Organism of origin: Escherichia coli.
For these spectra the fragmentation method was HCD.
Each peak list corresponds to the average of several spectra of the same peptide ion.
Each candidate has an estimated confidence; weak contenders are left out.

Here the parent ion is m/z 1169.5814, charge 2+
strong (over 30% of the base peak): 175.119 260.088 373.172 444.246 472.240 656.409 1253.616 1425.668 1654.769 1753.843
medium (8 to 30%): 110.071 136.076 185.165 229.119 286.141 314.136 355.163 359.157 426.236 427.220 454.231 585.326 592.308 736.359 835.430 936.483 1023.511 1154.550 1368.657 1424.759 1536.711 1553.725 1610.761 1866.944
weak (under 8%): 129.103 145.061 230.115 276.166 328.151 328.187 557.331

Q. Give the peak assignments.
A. 175.119 (y1), 276.166 (y2), 592.308 (y5), 736.359 (y7), 835.430 (y8), 936.483 (y9), 1023.511 (y10), 1154.550 (y11), 1253.616 (y12), 1368.657 (y13), 1425.668 (y14), 1553.725 (y15), 1654.769 (y16), 1753.843 (y17), 1866.944 (y18), 145.061 (b2), 260.088 (b3), 373.172 (b4), 472.240 (b5), 585.326 (b6), 1536.711 (y15-NH3), 355.163 (b4-H2O), 454.231 (b5-H2O), 444.246 (a5), 557.331 (a6), 229.119 (DL internal), 230.115 (TQ internal), 286.141 (GDL internal), 328.187 (DLV internal)

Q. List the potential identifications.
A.
* SGDLVIVTQGDVMSTVGSTNTTR - secure

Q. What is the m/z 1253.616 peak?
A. At m/z 1253.616 the ion is y12, which denotes the last 12 residues (VMSTVGSTNTTR), charge 1+.

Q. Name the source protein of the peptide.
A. Pyruvate kinase II (pykA, P21599), residues 453 to 475.

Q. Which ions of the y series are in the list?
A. y1, y2, y5, y7, y8, y9, y10, y11, y12, y13, y14, y15, y16, y17 and y18.

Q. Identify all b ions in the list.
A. b2, b3, b4, b5 and b6.